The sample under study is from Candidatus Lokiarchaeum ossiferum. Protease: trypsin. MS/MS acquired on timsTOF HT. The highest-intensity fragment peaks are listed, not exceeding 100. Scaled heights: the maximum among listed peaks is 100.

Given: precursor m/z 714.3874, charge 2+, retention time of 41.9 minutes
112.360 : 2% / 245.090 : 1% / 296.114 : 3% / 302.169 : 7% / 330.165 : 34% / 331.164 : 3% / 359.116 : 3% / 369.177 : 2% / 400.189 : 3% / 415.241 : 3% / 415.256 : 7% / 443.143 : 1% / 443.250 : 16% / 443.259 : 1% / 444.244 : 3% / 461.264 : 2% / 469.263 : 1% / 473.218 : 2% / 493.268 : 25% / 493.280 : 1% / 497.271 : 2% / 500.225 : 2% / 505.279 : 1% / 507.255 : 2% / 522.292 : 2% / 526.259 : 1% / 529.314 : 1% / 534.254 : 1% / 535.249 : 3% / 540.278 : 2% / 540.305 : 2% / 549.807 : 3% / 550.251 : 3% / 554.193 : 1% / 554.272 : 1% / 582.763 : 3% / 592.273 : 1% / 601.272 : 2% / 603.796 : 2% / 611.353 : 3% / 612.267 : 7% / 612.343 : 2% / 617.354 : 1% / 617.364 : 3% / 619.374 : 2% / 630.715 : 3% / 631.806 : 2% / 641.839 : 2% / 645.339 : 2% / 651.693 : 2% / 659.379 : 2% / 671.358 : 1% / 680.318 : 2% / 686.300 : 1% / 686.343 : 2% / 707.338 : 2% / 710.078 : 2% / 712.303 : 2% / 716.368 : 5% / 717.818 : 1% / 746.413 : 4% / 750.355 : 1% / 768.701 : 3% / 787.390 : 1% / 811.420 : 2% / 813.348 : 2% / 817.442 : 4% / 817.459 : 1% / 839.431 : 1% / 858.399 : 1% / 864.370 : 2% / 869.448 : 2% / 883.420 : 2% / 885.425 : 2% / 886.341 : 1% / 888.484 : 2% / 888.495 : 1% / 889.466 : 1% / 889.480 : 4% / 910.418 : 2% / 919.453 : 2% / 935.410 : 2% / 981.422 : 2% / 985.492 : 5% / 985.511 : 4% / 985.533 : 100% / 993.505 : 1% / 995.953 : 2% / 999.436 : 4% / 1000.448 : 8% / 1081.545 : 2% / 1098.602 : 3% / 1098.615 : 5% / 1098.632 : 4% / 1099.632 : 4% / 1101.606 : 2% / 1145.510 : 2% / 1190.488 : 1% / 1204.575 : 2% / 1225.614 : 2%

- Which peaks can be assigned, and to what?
    461.264 y_5
  617.364 y_7 +GV
  746.413 y_8 +E
  817.442 y_9 +A
  888.484 y_10 +A
  985.533 y_11 +P
  493.268 y_11++
  1098.615 y_12 +I
  549.807 y_12++
  330.165 b_3 +SEI
  443.250 b_4 +I
  540.305 b_5 +P
  811.420 b_8 +AAE
  443.259 y_5-H2O
  444.244 y_5-NH3
  522.292 b_5-H2O
  302.169 a_3
  415.256 a_4
  369.177 int. PAAE

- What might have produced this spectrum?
  - SEIIPAAEGVSIGGK: 0.99

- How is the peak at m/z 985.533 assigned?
  That peak, m/z 985.533, is y_11: the last 11 residues (PAAEGVSIGGK), charge 1+.

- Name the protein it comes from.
  Chaperone protein DnaK (dnaK, A0ABY6HR90), residues 32 to 46.